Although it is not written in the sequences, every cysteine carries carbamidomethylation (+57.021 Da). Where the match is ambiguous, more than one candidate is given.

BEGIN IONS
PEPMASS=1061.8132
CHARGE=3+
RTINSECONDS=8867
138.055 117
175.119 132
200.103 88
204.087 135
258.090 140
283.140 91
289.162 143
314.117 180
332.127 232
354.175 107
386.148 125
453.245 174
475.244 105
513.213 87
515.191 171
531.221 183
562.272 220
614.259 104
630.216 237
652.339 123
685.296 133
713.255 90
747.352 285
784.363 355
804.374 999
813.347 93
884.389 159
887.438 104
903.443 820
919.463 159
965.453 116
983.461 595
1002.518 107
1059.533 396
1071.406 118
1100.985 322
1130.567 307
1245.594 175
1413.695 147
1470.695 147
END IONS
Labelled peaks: 175.119 y1, 289.162 y2, 475.244 y3, 562.272 y4, 747.352 y6, 804.374 y7, 903.443 y8, 1002.518 y9, 1059.533 y10, 1130.567 y11, 1245.594 y12, 1413.695 y14, 1470.695 y15, 1100.985 y21(2+), 200.103 b2, 531.221 b5, 685.296 b7, 813.347 b8, 884.389 b9, 983.461 b10, 513.213 b5-H2O, 919.463 b10-CH4SO, 965.453 b10-H2O, 258.090 internal PC, 283.140 internal PGQ, 314.117 internal PSM(+15.99)-H2O, 332.127 internal PSM(+15.99), 354.175 internal PGQA, 386.148 internal PCQ, 453.245 internal PGQAV, 515.191 internal PCQE, 614.259 internal PSM(+15.99)PGQ, 630.216 internal PCQED
Call: AQPSM(+15.99)PGQAVPCQEDTGPADAGVVGGQSWNR (almost certain, 99%)
Formula: C131H203N41O48S2
Calculated mass: 3182.4146 Da
Precursor mass error: +1.0 ppm
Cleavages seen: 19 of 30
From protein: IQ domain-containing protein N (IQCN, Q9H0B3)
Position in protein: 857-887
Species: Homo sapiens
Observed mass: 3182.418 Da
Residues whose order the peaks leave open: A1-Q2, P3-M5, P6-G7, P11-T16, P18-A19, G26-Q27

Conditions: Source species: Homo sapiens. Sample conditions: material: ejaculated spermatozoa. The digestion used trypsin. Fragmentation mode: HCD.